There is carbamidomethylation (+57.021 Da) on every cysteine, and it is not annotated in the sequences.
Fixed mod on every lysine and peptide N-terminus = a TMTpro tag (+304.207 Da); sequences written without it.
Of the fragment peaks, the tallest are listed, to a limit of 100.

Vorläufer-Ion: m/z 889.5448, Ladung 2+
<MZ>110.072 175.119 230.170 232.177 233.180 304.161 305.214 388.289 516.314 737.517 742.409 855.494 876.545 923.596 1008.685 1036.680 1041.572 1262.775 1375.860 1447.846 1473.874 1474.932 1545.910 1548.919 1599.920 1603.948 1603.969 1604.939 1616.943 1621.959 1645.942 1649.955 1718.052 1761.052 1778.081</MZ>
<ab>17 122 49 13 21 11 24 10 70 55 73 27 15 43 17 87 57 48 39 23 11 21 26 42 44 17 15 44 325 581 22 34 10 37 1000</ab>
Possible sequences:
* KWLPELVER, 99%
Modifications: only the fixed ones
Calculated monoisotopic mass: 1777.0747 Da
Error: +0.2 ppm
Cleavages seen: 7 of 8
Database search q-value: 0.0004
Source protein: Methylmalonate-semialdehyde/malonate-semialdehyde dehydrogenase [acylating], mitochondrial (ALDH6A1, A0A9F3VZN7)
Residues: 333-341
Order taken from the database: P4-E5
Labelled peaks: y(1) = 175.119, y(2) = 304.161, tag ion = 305.214, y(4) = 516.314, b(1) = 737.517, y(6) = 742.409, y(7) = 855.494, b(2) = 923.596, a(3) = 1008.685, b(3) = 1036.680, y(8) = 1041.572, b(5) = 1262.775, b(6) = 1375.860, b(7) = 1474.932, b(8) = 1603.969, precursor = 1778.081

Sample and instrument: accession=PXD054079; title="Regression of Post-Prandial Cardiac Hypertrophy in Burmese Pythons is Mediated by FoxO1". organism=Python bivittatus. Experimental condition: material: heart ventricle tissue; mixed: pooled feeding timepoints (TMT multiplex). Digestion protease: trypsin. Spectra were acquired on Q Exactive HF-X. Fragment m/z values are singly charged equivalents where a charge could be assigned, and as recorded otherwise.